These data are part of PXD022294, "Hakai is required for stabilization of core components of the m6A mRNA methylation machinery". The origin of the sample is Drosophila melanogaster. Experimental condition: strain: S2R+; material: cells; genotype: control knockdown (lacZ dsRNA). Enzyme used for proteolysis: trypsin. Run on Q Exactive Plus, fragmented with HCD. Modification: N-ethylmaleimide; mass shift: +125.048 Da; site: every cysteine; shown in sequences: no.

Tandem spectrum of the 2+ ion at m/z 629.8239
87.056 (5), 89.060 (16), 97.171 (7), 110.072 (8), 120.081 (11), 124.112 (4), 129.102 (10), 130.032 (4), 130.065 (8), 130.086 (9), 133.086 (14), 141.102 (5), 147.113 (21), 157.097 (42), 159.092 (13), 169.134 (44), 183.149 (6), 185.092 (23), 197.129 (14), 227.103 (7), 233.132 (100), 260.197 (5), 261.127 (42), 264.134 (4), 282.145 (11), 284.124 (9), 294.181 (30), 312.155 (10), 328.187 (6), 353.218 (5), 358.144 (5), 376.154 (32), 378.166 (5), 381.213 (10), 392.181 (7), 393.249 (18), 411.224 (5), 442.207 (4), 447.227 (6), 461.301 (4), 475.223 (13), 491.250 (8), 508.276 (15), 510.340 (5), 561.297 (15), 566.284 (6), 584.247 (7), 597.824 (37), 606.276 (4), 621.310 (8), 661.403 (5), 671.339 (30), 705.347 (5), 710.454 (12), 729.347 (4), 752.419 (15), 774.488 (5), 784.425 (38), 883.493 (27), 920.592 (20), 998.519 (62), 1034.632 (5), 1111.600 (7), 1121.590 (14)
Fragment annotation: [(147.11, "y1 +K"), (294.18, "y2 +F"), (393.25, "y3 +V"), (508.28, "y4 +D"), (671.34, "y5 +Y"), (784.43, "y6 +L"), (883.49, "y7 +V"), (998.52, "y8 +D"), (1111.60, "y9 +L"), (261.13, "b2 +M(+15.99)L"), (376.15, "b3 +D"), (475.22, "b4 +V"), (129.10, "y1-H2O"), (130.09, "y1-NH3"), (491.25, "y4-NH3"), (197.13, "b2-CH4SO"), (312.16, "b3-CH4SO"), (358.14, "b3-H2O"), (411.22, "b4-CH4SO"), (233.13, "a2"), (447.23, "a4"), (597.82, "prec-CH4SO++"), (621.31, "prec-NH3++"), (328.19, "internal LDV"), (378.17, "internal YDV"), (392.18, "internal LYD"), (120.08, "immonium F")]
Match: M(+15.99)LDVLYDVFK
Certainty: very strong
Could also be: nothing close
Modifications: oxidation on M1
Formula: C59H91N11O17S
Error: +1.4 ppm
Explained intensity: 60%
Cleavages seen: 9 of 9
Order not shown by the fragments: none